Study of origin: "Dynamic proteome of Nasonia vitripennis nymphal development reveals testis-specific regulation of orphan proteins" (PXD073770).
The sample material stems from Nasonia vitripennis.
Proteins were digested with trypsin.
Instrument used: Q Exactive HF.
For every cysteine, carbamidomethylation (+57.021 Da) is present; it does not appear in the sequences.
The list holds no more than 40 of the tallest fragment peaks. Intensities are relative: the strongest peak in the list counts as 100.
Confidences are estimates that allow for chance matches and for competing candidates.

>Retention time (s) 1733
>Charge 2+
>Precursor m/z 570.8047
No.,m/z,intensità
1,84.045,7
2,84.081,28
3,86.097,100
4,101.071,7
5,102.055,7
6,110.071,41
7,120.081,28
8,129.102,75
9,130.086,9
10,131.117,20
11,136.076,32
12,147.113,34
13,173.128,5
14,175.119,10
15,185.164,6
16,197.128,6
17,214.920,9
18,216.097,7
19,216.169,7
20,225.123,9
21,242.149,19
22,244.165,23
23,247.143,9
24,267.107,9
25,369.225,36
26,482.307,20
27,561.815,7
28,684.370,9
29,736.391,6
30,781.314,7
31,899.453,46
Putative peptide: LQNTSDLPPR
Conf.: 99%
Mods: none
Monoisotopic mass: 1139.5935 Da
Mass error: +1.2 ppm
Protein: 2-oxoglutarate dehydrogenase, mitochondrial (A0A7M7QGC6)
Protein positions: 161-170
Neutral mass: 1139.595 Da
Residues the ladder does not order: L1-Q2, N3-T4, S5-D6
Annotation:
86.097: Imm-L/I
899.453: y8
369.225: y3
482.307: y4
242.149: b2
175.119: y1
684.370: y6
225.123: b2-NH3
84.045: Imm-Q-NH3
101.071: Imm-Q